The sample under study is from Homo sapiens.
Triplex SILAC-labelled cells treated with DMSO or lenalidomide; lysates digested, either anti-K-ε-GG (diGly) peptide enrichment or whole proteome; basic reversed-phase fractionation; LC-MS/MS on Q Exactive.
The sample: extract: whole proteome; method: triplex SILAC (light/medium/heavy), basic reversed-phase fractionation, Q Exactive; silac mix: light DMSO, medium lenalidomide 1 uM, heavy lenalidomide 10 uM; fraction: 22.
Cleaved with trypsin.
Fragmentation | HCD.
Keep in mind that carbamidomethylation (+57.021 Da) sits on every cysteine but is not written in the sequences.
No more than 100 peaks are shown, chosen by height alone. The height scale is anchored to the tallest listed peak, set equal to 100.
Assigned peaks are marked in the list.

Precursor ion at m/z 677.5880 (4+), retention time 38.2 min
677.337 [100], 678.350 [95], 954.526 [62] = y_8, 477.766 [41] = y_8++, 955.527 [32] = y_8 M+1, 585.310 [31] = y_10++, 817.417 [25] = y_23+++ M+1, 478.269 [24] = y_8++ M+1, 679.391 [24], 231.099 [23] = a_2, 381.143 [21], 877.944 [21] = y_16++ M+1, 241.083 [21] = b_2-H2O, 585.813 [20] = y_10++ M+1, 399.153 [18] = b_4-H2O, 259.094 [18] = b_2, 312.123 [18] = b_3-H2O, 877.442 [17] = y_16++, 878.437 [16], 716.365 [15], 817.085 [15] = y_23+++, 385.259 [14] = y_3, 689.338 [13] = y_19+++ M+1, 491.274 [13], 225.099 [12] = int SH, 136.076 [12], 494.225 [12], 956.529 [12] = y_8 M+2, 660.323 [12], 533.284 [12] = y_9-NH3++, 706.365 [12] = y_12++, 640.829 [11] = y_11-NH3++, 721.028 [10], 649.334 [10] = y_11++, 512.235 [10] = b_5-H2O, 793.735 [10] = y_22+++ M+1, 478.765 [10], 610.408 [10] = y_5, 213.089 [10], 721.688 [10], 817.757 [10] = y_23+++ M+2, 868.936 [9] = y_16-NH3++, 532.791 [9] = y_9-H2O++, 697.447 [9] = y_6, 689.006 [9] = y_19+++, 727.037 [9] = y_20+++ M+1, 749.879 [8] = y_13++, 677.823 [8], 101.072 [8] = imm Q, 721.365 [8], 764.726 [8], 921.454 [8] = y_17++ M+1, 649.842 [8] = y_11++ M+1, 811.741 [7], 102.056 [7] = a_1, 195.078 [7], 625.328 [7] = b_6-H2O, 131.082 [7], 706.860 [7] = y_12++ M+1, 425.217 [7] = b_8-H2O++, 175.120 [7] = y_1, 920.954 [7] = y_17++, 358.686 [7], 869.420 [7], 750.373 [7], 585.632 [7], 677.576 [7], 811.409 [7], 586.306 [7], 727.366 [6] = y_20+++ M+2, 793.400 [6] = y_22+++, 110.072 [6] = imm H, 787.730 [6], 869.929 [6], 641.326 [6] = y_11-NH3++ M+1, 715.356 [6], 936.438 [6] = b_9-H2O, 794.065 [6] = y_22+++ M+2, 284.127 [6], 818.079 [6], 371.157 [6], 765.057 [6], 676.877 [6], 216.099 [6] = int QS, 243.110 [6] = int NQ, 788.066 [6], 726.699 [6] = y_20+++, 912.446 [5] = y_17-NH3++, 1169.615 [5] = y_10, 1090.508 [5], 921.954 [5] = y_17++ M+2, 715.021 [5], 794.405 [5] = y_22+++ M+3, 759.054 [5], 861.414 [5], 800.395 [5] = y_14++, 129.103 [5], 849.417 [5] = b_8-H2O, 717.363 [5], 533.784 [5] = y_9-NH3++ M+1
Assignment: EEASLLSHSPGTSNQSQPCSPKPIR [near certain, 99%]
Monoisotopic mass: 2706.3031 Da; Precursor error: +7.3 ppm; Explained intensity: 58%; Bond coverage: 16 of 24; Source protein: mRNA (2'-O-methyladenosine-N(6)-)-methyltransferase (PCIF1, Q9H4Z3); Location: 11-35; Species: Homo sapiens; Observed mass: 2706.323 Da